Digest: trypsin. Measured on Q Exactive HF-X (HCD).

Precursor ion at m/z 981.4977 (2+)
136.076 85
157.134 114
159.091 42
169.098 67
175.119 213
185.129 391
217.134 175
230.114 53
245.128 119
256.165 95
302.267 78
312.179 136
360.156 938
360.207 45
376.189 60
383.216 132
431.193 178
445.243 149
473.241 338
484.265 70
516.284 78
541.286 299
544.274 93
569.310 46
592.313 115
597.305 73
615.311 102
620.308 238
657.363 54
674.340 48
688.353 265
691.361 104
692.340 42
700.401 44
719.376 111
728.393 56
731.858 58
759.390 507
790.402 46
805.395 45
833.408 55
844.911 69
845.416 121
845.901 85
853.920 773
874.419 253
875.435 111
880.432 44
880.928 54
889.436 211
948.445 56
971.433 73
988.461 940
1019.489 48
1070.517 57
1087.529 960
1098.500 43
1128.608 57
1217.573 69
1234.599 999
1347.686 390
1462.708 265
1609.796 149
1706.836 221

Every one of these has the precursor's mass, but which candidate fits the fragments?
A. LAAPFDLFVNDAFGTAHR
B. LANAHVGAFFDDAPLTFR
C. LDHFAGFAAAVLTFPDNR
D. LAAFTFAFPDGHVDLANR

Candidate A.

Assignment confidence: very strong, 99%
Matched peaks:
- a2, 157.134
- internal-AP, 169.098
- y1, 175.119
- b2, 185.129
- internal-PF-CO, 217.134
- internal-GTA, 230.114
- internal-PF, 245.128
- b3, 256.165
- y2, 312.179
- internal-PFD, 360.156
- internal-FDL, 376.189
- y3, 383.216
- internal-APFD, 431.193
- internal-PFDL, 473.241
- y4, 484.265
- y5, 541.286
- y10 2+, 544.274
- b6-H2O, 597.305
- b6, 615.311
- internal-PFDLF, 620.308
- y12 2+, 674.340
- y6, 688.353
- a7, 700.401
- internal-PFDLFV, 719.376
- b7, 728.393
- y13 2+, 731.858
- y7, 759.390
- y14 2+, 805.395
- y15-H2O 2+, 844.911
- y15-NH3 2+, 845.416
- y15 2+, 853.920
- y8, 874.419
- y16-H2O 2+, 880.432
- y16-NH3 2+, 880.928
- y16 2+, 889.436
- y9-NH3, 971.433
- y9, 988.461
- y10, 1087.529
- y11-NH3, 1217.573
- y11, 1234.599
- y12, 1347.686
- y13, 1462.708
- y14, 1609.796
- y15, 1706.836